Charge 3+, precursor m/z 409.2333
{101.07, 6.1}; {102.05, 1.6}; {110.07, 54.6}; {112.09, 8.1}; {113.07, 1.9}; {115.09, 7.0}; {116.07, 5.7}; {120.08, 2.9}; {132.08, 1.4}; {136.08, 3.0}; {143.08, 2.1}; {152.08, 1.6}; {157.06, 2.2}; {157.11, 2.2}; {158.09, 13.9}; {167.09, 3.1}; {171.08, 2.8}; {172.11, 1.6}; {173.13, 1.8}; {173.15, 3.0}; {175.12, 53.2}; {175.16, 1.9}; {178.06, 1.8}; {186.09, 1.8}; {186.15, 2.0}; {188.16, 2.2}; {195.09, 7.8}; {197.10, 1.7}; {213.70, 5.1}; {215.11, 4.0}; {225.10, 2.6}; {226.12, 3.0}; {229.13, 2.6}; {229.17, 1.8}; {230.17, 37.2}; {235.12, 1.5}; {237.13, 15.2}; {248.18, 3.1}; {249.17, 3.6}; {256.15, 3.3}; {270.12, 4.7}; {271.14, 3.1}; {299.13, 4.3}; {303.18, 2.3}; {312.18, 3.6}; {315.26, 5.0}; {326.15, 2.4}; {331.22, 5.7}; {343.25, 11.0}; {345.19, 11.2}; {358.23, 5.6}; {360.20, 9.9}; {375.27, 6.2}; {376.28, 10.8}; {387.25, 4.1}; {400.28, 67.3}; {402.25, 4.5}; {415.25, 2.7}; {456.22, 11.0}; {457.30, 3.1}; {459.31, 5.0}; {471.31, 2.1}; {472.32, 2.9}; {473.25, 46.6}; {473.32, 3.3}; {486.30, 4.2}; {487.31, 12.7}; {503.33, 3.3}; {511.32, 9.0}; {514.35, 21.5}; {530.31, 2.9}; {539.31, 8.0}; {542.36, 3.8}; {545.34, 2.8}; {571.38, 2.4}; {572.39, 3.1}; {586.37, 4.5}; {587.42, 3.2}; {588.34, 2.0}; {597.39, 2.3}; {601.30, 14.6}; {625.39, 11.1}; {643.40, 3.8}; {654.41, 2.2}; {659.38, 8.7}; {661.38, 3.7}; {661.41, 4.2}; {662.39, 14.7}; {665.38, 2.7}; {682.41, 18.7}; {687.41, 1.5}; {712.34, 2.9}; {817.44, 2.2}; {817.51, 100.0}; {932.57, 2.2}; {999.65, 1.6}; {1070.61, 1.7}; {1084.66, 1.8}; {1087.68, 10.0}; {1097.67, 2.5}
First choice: [+229.1629]-LGPQGAP[+15.9949]GQR - good
PTMs: a TMT 6/10/11-plex tag on the N-terminus and oxidation on P7
Chemical formula: C49[13C]4H89N16[15N]O16
Error: +0.2 ppm
Explained intensity: 43%
From protein: Collagen alpha-2(V) chain (COL5A2, P05997)
Residues: 347-356
Species: Homo sapiens
Fragment annotation:
101.07 imm(Q)
112.09 imm(R-NH3)
157.11 y1-H2O
158.09 y1-NH3
175.12 y1
230.17 cleaved tag
237.13 y4++
299.13 int(P[+15.9949]GQ)
303.18 y2
315.26 a1
343.25 b1
360.20 y3
400.28 b2
456.22 y4-NH3
473.25 y4
597.39 a4
601.30 y6
625.39 b4
654.41 a5
665.38 b5-NH3
682.41 b5
712.34 y7-NH3

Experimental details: The sample analysed here came from Homo sapiens. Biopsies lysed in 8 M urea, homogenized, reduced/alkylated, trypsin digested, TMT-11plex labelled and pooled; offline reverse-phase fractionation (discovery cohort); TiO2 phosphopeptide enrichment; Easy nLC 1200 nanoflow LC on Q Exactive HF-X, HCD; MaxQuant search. Recorded for this sample: material: esophageal biopsy; multiplexed: Barrett's esophagus, paired adjacent normal and non-Barrett's control biopsies. Digestion was done with trypsin. Instrument for these spectra: Q Exactive HF-X. Fragment m/z values are singly charged equivalents where a charge could be assigned, and as recorded otherwise.